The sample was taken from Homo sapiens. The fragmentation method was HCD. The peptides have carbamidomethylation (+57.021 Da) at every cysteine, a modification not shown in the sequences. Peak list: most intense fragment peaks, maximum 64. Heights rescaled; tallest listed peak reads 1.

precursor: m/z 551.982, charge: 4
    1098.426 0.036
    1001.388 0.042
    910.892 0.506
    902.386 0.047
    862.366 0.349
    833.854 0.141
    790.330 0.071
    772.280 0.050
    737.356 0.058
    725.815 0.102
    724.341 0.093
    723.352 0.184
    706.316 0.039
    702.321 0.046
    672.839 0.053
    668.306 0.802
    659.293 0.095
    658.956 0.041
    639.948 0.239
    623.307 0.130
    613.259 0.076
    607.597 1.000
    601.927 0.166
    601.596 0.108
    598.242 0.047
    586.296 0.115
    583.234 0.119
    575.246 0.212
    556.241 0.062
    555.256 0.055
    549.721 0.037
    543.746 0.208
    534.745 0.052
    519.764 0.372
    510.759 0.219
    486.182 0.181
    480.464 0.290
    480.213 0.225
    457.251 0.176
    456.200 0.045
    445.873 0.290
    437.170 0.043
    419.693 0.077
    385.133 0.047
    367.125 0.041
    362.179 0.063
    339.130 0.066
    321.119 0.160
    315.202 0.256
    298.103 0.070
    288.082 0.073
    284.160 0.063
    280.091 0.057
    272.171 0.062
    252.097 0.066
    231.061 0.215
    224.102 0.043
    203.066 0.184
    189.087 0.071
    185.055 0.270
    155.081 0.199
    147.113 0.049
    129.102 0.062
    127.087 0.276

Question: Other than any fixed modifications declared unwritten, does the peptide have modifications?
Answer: No modification to report.

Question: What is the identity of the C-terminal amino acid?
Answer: R = arginine.

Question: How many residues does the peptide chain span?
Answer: 20 residues in total.

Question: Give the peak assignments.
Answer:
y16 3+ 607.60
y11 2+ 668.31
y16 2+ 910.89
y15 2+ 862.37
y11 3+ 445.87
y17 4+ 13C 480.46
int(GP-CO) 127.09
y17 3+ 639.95
y17 4+ 480.21
b2 231.06
y15 3+ 575.25
int(GP) 155.08
a2 203.07
y6 723.35
int(PGSED) 486.18
y4 457.25
y14 2+ 833.85
int(PPGSED) 583.23
y5 586.30
y12 2+ 725.82
y11-H2O 2+ 659.29
y7 2+ 419.69
int(PERDD) 613.26
b3 288.08
y6 2+ 362.18
y2 272.17
y14 3+ 556.24
y9 2+ 555.26
y16-NH3 2+ 902.39
b4 385.13
y18 3+ 658.96
b4-H2O 367.13

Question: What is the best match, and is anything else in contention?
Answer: DDGPPGSEDPERDDHEGQPR 99%